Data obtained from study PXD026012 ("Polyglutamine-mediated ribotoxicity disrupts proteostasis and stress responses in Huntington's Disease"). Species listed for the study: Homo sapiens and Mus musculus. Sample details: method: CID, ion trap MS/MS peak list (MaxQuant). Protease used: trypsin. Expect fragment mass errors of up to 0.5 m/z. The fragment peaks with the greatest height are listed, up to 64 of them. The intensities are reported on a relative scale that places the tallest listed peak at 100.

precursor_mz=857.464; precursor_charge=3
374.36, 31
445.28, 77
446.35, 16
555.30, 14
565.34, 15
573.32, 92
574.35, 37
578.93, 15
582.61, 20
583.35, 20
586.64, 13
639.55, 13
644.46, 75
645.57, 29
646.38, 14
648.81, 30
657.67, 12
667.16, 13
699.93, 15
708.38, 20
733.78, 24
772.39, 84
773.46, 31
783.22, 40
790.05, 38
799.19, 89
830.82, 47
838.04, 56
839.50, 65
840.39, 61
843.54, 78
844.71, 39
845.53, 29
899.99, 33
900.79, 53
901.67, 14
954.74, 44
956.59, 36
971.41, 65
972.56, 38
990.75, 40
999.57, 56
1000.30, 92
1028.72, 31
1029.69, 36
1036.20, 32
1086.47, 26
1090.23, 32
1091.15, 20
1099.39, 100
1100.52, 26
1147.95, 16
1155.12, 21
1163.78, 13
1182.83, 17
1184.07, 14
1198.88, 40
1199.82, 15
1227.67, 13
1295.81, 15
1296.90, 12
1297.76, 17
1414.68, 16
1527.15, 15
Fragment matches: 374.36 [y3 +QAR], 445.28 [y4 +A], 573.32 [y5 +Q], 644.46 [y6 +A], 772.39 [y7 +Q], 843.54 [y8 +A], 956.59 [y9 +L], 578.93 [y11²⁺ +SL], 1086.47 [y21²⁺], 971.41 [b9], 1028.72 [b10 +G], 657.67 [b13²⁺ +ATL], 1414.68 [b14 +T], 899.99 [b18²⁺], 999.57 [b20²⁺ +QA], 1198.88 [b24²⁺], 555.30 [y5-H2O], 799.19 [b16-H2O²⁺], 990.75 [b20-H2O²⁺], 1090.23 [b22-H2O²⁺], 1099.39 [b22²⁺ or b11], 446.35 [y4+i], 574.35 [y5+i], 645.57 [y6+i], 773.46 [y7+i], 844.71 [y8+i], 972.56 [b9+i]
Best candidate: (+57.02)-AGTLTVEELGATLTSLLAQAQAQAR
Certainty: weak
Next best: -
Observed mass: 2569.370 Da